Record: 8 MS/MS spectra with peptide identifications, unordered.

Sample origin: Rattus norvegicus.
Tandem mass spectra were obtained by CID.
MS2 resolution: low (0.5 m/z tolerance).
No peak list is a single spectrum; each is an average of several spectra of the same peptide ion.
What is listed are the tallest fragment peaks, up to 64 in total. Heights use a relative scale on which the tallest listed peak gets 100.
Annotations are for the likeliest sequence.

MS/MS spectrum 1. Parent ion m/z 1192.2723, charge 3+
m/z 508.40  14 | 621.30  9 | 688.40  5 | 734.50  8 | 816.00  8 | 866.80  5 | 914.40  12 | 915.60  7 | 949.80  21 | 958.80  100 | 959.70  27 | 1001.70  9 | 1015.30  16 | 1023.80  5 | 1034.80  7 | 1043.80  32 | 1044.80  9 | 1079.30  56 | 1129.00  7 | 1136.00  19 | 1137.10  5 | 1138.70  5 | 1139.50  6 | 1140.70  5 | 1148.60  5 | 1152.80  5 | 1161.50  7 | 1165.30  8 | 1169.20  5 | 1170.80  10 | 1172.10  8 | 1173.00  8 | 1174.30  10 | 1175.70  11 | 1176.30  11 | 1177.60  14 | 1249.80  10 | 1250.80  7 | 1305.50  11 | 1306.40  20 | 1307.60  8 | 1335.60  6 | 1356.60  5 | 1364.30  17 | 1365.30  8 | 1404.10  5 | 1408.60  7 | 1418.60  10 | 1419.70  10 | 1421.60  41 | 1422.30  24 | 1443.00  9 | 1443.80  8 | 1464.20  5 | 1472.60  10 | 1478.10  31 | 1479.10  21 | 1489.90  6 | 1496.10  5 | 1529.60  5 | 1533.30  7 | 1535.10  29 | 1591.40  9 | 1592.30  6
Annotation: 688.40 -> y_6; 914.40 -> y_8 +PE; 816.00 -> y_14 2+; 958.80 -> y_17 2+ +PST; 1015.30 -> y_18 2+ +L; 1043.80 -> y_19 2+ +G; 1079.30 -> y_20 2+ +A; 1136.00 -> y_21 2+ +I; 1249.80 -> y_23 2+ +DL; 1306.40 -> y_24 2+ +L; 1421.60 -> y_26 2+ +DD; 1478.10 -> y_27 2+ +L; 508.40 -> b_5; 621.30 -> b_6 +L; 734.50 -> b_7 +L; 1305.50 -> b_12; 1418.60 -> b_13 +I; 1489.90 -> b_14 +A; 1472.60 -> b_14-NH3; 915.60 -> y_8 iso1; 1419.70 -> b_13 iso1
Proposed peptides: {"Q[Gln->pyro-Glu]PSVILLDDLDLIAGLPSTPEHEHSPEAVQSQR": "near certain"}
Modifications: cyclisation to pyroglutamate on Q1
Matched intensity: 52%

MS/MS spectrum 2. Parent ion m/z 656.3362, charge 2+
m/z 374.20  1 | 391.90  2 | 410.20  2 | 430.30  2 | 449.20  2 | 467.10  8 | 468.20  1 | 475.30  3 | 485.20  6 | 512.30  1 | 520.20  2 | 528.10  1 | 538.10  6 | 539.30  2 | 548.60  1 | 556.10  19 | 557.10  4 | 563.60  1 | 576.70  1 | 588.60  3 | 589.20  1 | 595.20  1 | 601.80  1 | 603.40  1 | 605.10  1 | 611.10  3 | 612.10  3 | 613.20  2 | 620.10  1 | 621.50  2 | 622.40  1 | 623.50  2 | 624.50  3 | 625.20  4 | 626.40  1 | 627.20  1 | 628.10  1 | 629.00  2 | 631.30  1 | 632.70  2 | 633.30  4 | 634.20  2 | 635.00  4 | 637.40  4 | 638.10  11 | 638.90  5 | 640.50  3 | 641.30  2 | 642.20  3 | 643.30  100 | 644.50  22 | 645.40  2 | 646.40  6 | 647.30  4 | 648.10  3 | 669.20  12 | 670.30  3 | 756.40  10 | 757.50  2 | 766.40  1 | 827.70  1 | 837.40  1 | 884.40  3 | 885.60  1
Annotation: 475.30 -> y_4; 643.30 -> y_6 +PA; 756.40 -> y_7 +I; 884.40 -> y_9 +GA; 485.20 -> b_5; 556.10 -> b_6 +A; 669.20 -> b_7 +I; 625.20 -> y_6-H2O; 467.10 -> b_5-H2O; 538.10 -> b_6-H2O; 557.10 -> b_6 iso1; 670.30 -> b_7 iso1; 757.50 -> y_7 iso1; 885.60 -> y_9 iso1
Proposed peptides: {"Q[Gln->pyro-Glu]QSTGAIPATQAR": "near certain"}
Modifications: cyclisation to pyroglutamate on Q1
Matched intensity: 58%

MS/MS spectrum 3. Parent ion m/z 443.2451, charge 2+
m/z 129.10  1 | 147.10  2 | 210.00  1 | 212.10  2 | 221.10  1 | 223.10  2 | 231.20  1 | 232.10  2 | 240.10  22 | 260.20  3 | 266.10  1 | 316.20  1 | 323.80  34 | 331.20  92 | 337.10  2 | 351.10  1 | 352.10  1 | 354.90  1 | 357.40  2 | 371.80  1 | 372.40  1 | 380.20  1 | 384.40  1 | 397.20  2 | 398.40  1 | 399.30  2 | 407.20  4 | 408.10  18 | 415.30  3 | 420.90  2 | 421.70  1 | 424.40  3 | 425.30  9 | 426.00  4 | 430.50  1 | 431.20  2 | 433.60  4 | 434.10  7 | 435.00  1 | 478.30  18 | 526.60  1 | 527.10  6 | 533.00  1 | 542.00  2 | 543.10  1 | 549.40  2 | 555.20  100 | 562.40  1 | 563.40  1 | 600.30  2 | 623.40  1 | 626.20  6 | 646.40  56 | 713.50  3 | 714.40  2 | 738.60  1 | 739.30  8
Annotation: 260.20 -> y_2 +LK; 331.20 -> y_3 +A; 478.30 -> y_4 +F; 646.40 -> y_6 +PA; 323.80 -> y_6 2+; 240.10 -> b_2 +Q[Gln->pyro-Glu]Q; 408.10 -> b_4 +PA; 555.20 -> b_5 +F; 626.20 -> b_6 +A; 739.30 -> b_7 +L; 212.10 -> a_2
Proposed peptides: {"Q[Gln->pyro-Glu]QPAFALK": "near certain"}
Modifications: cyclisation to pyroglutamate on Q1
Matched intensity: 79%

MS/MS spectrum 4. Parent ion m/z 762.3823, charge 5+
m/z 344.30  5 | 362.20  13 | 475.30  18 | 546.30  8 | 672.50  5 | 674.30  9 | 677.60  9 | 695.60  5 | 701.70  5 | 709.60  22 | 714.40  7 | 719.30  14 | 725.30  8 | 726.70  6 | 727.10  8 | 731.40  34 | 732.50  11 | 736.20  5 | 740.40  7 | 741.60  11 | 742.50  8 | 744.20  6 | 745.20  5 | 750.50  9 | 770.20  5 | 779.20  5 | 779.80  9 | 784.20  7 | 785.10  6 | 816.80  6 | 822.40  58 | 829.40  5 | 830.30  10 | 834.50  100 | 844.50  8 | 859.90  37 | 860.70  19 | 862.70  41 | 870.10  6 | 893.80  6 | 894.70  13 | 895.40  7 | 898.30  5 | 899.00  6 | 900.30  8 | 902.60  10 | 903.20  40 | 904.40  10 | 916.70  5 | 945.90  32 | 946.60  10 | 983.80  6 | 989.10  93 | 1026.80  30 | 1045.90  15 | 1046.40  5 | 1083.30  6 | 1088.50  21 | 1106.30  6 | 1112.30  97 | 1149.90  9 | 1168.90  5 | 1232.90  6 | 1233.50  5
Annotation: 362.20 -> y_3 +QSK; 475.30 -> y_4 +I; 546.30 -> y_5 +A; 674.30 -> y_6 +Q; 731.40 -> y_7 +G; 844.50 -> y_8 +I; 750.50 -> b_7; 822.40 -> b_23 3+; 859.90 -> b_24 3+ +I; 903.20 -> b_25 3+ +E; 945.90 -> b_26 3+ +E; 989.10 -> b_27 3+ +E; 1026.80 -> b_28 3+ +I; 1045.90 -> b_29 3+ +G; 1112.30 -> b_31 3+ +QA; 1149.90 -> b_32 3+ +I; 714.40 -> y_7-NH3; 1088.50 -> b_30 3+ or y_20-H2O 2+; 732.50 -> y_7 iso1
Proposed peptides: {"SLEAVHLAIDAGYHHIDTASAYQIEEEIGQAIQSK": "very likely"}
Modifications: none
Matched intensity: 54%

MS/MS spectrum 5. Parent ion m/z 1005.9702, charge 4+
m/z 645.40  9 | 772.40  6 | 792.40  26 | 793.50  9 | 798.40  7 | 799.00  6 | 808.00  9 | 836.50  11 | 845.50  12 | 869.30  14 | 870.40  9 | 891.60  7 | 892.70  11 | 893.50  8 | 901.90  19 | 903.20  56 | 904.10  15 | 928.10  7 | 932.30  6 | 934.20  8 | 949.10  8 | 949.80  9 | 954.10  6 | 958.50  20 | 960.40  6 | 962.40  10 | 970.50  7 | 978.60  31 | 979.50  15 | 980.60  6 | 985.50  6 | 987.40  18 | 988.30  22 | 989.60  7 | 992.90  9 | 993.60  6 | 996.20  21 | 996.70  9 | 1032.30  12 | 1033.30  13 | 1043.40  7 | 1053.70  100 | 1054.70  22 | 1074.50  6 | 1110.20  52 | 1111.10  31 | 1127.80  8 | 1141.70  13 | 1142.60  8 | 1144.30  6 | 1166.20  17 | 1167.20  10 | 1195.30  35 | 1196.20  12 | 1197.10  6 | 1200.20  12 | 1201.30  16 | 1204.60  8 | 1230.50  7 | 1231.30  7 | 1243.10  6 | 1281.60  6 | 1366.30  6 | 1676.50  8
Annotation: 903.20 -> y_17 2+; 996.20 -> y_18 2+ +W; 1053.70 -> y_19 2+ +D; 1110.20 -> y_20 2+ +L; 1195.30 -> y_22 2+ +GL; 1230.50 -> y_23 2+ +A; 993.60 -> y_28 3+; 1074.50 -> y_30 3+ +NQ; 1127.80 -> y_31 3+ +C[Carbamidomethyl]; 1166.20 -> y_32 3+ +D; 1043.40 -> b_9; 1144.30 -> b_10 +T; 1201.30 -> b_11 +G; 958.50 -> b_18 2+; 970.50 -> y_9-H2O; 845.50 -> b_16 2+ or y_16-H2O 2+
Proposed peptides: {"Q[Gln->pyro-Glu]AIDDDC[Carbamidomethyl]NQTGQMTAGLLDWPQGTFASQVTLEGDKVK": "very likely"}
Modifications: cyclisation to pyroglutamate on Q1 and carbamidomethylation on C7
Matched intensity: 41%

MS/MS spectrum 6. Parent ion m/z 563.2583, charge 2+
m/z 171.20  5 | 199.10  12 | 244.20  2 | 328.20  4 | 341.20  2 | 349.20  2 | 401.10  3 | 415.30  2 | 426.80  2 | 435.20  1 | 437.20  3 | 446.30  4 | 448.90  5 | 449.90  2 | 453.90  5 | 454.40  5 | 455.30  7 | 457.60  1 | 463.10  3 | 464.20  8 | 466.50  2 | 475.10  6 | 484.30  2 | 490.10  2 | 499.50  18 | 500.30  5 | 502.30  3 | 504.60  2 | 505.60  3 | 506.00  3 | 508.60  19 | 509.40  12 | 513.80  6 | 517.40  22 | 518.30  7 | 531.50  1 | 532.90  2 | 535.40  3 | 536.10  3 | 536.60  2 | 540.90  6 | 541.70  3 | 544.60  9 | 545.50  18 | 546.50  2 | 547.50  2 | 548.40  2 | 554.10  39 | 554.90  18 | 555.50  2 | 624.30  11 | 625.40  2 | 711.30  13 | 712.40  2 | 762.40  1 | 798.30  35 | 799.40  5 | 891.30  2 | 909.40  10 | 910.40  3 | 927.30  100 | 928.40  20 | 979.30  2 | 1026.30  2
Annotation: 349.20 -> y_3 +TTK; 624.30 -> y_5 +DC[Carbamidomethyl]; 711.30 -> y_6 +S; 798.30 -> y_7 +S; 927.30 -> y_8 +E; 464.20 -> y_8 2+; 513.80 -> y_9 2+ +V; 199.10 -> b_2 +VV; 328.20 -> b_3 +E; 415.30 -> b_4 +S; 502.30 -> b_5 +S; 979.30 -> b_9; 909.40 -> y_8-H2O; 484.30 -> b_5-H2O; 171.20 -> a_2; 554.10 -> precursor-H2O 2+; 625.40 -> y_5 iso1; 712.40 -> y_6 iso1; 799.40 -> y_7 iso1; 928.40 -> y_8 iso1
Proposed peptides: {"VVESSDC[Carbamidomethyl]TTK": "near certain"}
Modifications: carbamidomethylation on C7
Matched intensity: 56%

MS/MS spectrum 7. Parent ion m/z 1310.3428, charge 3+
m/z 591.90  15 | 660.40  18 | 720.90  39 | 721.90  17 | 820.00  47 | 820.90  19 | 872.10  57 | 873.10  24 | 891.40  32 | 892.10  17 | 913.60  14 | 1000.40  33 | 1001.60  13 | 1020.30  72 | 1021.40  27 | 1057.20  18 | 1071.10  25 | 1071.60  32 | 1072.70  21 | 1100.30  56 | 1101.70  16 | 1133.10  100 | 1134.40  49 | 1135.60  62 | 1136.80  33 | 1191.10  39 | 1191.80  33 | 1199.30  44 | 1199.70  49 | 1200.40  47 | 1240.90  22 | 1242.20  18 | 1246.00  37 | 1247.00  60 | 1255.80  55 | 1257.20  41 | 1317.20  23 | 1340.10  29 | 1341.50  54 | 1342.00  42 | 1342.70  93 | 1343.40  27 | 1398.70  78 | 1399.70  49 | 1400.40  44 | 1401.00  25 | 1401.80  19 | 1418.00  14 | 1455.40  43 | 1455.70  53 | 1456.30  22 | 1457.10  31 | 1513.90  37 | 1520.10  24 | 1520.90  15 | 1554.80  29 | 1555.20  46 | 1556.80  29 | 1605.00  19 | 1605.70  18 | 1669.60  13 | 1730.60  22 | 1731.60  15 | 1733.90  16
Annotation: 872.10 -> y_8; 1000.40 -> y_9 +K; 1071.60 -> y_10 +A; 1100.30 -> y_22 2+; 1135.60 -> y_23 2+ +A; 1199.70 -> y_24 2+ +Q; 1255.80 -> y_25 2+ +L; 1342.00 -> y_27 2+ +AT; 1398.70 -> y_28 2+ +L; 1555.20 -> y_31 2+ +AEL; 1605.00 -> y_32 2+ +V; 1669.60 -> y_33 2+ +E; 1733.90 -> y_34 2+ +E; 591.90 -> b_5; 720.90 -> b_6 +E; 820.00 -> b_7 +V; 1020.30 -> b_9 +AE; 1133.10 -> b_10 +L; 1317.20 -> b_12 +LA; 1730.60 -> b_16; 1400.40 -> b_13-H2O; 1455.40 -> y_14 or y_29 2+; 1520.10 -> b_30-H2O 2+ or y_30 2+; 721.90 -> b_6 iso1; 820.90 -> b_7 iso1; 1001.60 -> y_9 iso1; 1021.40 -> b_9 iso1; 1072.70 -> y_10 iso1; 1731.60 -> b_16 iso1
Proposed peptides: {"Q[Gln->pyro-Glu]VHDEEVAELLATLQASSQAAAEVDVAVAKPDLTSALR": "near certain"}
Modifications: cyclisation to pyroglutamate on Q1
Matched intensity: 49%

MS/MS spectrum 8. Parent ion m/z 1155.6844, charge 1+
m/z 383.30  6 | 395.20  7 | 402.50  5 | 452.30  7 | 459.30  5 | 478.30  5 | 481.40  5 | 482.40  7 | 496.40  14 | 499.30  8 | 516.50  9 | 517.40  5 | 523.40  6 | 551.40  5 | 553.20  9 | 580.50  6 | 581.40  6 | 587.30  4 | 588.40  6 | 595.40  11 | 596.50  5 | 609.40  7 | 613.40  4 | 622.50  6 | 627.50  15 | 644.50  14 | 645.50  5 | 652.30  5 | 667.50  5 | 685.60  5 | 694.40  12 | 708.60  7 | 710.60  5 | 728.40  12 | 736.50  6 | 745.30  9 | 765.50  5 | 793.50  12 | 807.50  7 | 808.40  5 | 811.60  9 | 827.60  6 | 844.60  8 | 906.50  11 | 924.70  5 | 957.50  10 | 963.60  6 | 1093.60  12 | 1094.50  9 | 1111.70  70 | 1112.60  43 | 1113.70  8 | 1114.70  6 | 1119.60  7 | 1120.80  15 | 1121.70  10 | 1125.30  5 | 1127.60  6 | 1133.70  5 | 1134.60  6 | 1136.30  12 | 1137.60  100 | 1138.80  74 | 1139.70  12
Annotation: 516.50 -> y_6; 644.50 -> y_8 +GA; 844.60 -> y_10 +VT; 957.50 -> y_11 +L; 811.60 -> b_10; 793.50 -> b_10-H2O; 906.50 -> b_11-H2O; 1137.60 -> precursor-H2O; 645.50 -> y_8 iso1
Proposed peptides: {"VVLVTGAGGGLGR": "near certain"}
Modifications: none
Matched intensity: 24%